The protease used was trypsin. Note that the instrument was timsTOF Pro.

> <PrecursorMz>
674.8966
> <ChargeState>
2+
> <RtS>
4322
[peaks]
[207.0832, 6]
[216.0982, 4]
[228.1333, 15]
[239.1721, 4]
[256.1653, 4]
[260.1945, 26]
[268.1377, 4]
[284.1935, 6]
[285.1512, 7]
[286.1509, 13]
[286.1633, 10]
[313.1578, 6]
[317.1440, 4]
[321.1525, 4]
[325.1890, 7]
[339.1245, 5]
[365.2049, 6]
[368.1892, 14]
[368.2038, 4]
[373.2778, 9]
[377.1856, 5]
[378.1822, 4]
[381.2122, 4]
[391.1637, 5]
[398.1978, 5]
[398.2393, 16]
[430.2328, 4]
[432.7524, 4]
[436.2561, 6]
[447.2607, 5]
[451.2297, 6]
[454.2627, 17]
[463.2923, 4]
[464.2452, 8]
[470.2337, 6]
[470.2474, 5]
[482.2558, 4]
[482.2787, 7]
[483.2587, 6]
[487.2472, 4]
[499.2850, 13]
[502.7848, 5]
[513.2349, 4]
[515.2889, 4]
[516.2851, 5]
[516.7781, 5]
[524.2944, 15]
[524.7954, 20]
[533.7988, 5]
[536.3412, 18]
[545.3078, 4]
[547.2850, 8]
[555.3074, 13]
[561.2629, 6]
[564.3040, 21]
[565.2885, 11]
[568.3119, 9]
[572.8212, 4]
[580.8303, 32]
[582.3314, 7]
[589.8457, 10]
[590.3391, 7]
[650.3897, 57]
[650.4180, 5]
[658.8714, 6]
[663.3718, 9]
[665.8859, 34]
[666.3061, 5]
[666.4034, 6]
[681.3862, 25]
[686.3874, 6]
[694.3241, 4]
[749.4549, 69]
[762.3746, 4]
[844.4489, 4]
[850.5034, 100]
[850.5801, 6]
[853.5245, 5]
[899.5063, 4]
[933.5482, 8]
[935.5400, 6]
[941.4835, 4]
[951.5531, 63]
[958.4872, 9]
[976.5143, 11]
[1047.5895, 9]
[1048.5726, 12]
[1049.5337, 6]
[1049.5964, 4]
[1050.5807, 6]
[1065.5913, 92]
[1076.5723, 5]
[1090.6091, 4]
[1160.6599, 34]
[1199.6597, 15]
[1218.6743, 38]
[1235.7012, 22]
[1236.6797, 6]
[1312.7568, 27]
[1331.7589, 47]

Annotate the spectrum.
  216.0982 NT internal
  228.1333 LN internal
  260.1945 y_2
  284.1935 b_3
  317.1440 NTT internal
  373.2778 y_3
  381.2122 b_4-NH3
  398.2393 b_4
  482.2558 b_5-NH3
  499.2850 b_5
  524.2944 y_9-H2O 2+
  524.7954 y_9-NH3 2+
  536.3412 y_4
  580.8303 y_10-H2O 2+
  582.3314 b_6-H2O
  589.8457 y_10 2+
  650.3897 y_5
  665.8859 precursor-H2O 2+
  681.3862 b_7-H2O
  749.4549 y_6
  850.5034 y_7
  933.5482 y_8-H2O
  951.5531 y_8
  958.4872 b_9-H2O
  976.5143 b_9
  1047.5895 y_9-H2O
  1048.5726 y_9-NH3
  1065.5913 y_9
  1160.6599 y_10-H2O
  1218.6743 y_11-NH3
  1235.7012 y_11

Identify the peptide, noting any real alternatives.
LGLNTTVNYILK (99%)